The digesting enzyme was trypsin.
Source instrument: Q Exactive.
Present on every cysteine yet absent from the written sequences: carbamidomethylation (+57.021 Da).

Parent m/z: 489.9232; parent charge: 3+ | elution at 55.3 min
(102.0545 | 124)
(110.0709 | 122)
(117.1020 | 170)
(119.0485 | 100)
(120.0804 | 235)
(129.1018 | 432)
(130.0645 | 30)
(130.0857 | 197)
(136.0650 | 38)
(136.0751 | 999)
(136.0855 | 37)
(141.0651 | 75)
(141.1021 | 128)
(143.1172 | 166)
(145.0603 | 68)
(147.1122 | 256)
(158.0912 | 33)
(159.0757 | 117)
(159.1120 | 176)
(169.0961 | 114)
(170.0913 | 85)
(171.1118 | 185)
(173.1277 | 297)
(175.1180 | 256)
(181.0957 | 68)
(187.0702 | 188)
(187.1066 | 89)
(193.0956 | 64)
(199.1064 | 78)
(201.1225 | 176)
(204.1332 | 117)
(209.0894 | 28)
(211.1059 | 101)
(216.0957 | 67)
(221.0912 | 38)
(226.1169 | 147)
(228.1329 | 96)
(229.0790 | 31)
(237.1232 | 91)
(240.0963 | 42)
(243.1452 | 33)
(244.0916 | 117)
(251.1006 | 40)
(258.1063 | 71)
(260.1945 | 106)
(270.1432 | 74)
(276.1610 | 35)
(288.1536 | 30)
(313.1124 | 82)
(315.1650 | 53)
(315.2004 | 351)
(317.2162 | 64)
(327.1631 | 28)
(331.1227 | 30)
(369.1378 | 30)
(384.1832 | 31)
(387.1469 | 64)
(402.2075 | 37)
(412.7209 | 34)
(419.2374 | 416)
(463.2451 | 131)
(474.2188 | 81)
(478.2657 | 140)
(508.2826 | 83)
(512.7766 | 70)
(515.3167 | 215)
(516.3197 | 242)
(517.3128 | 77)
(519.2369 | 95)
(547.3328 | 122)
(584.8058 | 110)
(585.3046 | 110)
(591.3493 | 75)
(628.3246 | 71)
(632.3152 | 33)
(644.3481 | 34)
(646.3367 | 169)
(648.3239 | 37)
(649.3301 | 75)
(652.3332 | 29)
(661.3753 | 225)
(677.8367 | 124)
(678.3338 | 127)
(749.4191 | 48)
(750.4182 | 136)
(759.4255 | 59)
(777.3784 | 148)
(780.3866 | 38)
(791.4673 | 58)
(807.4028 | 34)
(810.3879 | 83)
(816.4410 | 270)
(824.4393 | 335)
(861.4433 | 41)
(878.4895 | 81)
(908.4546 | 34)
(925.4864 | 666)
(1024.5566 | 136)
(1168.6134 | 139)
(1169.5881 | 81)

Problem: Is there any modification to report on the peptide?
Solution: The answer is no.

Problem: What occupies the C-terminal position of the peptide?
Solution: Arginine, symbol R.

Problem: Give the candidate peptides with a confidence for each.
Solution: IGEGSVTYNKPFR (99%)

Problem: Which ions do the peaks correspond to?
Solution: y1 +R 175.1180 | y3 +PF 419.2374 | y4 +K 547.3328 | y5 +N 661.3753 | y6 +Y 824.4393 | y6++ 412.7209 | y7 +T 925.4864 | y7++ 463.2451 | y8 +V 1024.5566 | y8++ 512.7766 | y10 +GS 1168.6134 | y10++ 584.8058 | y11++ +E 649.3301 | y12++ +G 677.8367 | b2 +IG 171.1118 | y1-NH3 158.0912 | y3-NH3 402.2075 | y5-NH3 644.3481 | y7-NH3 908.4546 | a2 143.1172 | internal-GEG 244.0916 | internal-SVT-H2O 270.1432 | internal-SVT 288.1536 | internal-GEGS 331.1227 | imm E 102.0545 | imm F 120.0804 | imm Y 136.0751 | y10++ M+1 585.3046 | y12++ M+1 678.3338

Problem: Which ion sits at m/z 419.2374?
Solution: You are looking at y3 at m/z 419.2374, which corresponds to the last 3 residues (PFR), charge 1+.